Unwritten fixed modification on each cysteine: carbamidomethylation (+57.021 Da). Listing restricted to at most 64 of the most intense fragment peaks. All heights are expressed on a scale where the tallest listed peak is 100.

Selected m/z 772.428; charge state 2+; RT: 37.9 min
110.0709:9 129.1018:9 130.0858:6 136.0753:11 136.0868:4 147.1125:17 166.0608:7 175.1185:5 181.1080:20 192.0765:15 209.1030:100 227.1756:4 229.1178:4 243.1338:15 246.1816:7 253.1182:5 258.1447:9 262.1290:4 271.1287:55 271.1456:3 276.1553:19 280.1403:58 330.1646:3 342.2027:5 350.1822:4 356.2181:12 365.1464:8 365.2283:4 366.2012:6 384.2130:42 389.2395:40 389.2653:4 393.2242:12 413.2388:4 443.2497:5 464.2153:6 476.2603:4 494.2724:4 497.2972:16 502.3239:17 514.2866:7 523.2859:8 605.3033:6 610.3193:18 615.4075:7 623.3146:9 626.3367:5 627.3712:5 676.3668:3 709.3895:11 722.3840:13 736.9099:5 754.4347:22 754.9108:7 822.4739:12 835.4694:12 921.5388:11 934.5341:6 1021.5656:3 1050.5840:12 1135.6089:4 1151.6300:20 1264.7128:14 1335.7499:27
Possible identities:
#1 AHALTEVLVSNYVK, confident, 99%
Theoretical neutral mass: 1542.8406 Da; Explained intensity: 59%; Cleavages seen: 13 of 13; Observed mass: 1542.841 Da; Order taken from the database: none
Fragment matches:
  110.0709 imm. H
  129.1018 y1-18
  130.0858 y1-17
  136.0753 imm. Y
  147.1125 y1
  181.1080 a2
  209.1030 b2
  229.1178 internal EV
  246.1816 y2
  262.1290 b3-18
  280.1403 b3
  330.1646 internal TEV
  342.2027 internal EVL
  365.1464 internal SNY
  365.2283 a4
  393.2242 b4
  443.2497 internal LTEV
  464.2153 internal VSNY
  476.2603 b5-18
  494.2724 b5
  523.2859 y4
  605.3033 b6-18
  610.3193 y5
  623.3146 b6
  709.3895 y6
  722.3840 b7
  736.9099 y13^2
  822.4739 y7
  835.4694 b8
  921.5388 y8
  934.5341 b9
  1021.5656 b10
  1050.5840 y9
  1135.6089 b11
  1151.6300 y10
  1264.7128 y11
  1335.7499 y12

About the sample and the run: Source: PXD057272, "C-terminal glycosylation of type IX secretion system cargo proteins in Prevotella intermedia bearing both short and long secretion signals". Organism(s): Prevotella intermedia ATCC 25611 = DSM 20706. Conditions of this sample: strain: ATCC 25611; medium: brain-heart infusion and tryptic soy broth with hemin, vitamin K and cysteine; time: 24 h growth. Proteins were proteolysed with trypsin. For these measurements the instrument was Orbitrap Fusion Lumos.